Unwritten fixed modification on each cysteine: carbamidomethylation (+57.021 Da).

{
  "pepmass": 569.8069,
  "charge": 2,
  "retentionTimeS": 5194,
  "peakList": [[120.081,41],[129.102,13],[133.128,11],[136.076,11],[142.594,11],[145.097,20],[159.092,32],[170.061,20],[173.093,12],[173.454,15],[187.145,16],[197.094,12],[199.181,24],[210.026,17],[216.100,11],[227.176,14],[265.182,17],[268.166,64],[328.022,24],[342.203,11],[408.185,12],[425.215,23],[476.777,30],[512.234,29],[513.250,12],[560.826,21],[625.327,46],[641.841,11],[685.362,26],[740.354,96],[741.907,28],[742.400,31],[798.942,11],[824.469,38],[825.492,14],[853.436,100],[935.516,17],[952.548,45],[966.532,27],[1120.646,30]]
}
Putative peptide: ATILDLSCNK[+4.0251] - 0.99
PTMs: a SILAC label on K10 | Elemental formula: C47H79[2H]4N13O17S | Precursor mass error: -0.8 ppm | Protein: Leucine-rich repeat-containing protein 59 (LRRC59, Q96AG4) | Residues: 41-50 | Species: Homo sapiens | Measured neutral mass: 1137.599 Da | Order not fixed by the main ion series: A1-T2, N9-K10
Ions assigned:
y2 265.182
y3 425.215
y4 512.234
y5 625.327
y6 740.354
y7 853.436
y8 966.532
b2 173.093
y1-H2O 133.128
y3-NH3 408.185
b3-H2O 268.166
a2 145.097
internal-IL-CO 199.181
internal-IL 227.176
internal-ILD 342.203

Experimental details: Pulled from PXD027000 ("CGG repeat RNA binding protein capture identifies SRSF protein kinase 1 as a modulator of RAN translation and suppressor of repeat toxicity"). Material from Homo sapiens was analysed. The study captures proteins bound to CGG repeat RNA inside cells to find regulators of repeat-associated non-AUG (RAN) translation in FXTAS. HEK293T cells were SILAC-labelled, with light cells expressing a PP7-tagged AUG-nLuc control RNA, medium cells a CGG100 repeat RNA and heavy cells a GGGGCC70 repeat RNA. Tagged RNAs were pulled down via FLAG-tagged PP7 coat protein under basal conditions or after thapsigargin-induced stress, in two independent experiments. The sample: strain: HEK293T; material: cells; extract: FLAG pull-down of PP7-tagged RNA. Digestion was done with trypsin. The mass spectrometer used was Orbitrap Fusion, with HCD as the fragmentation method.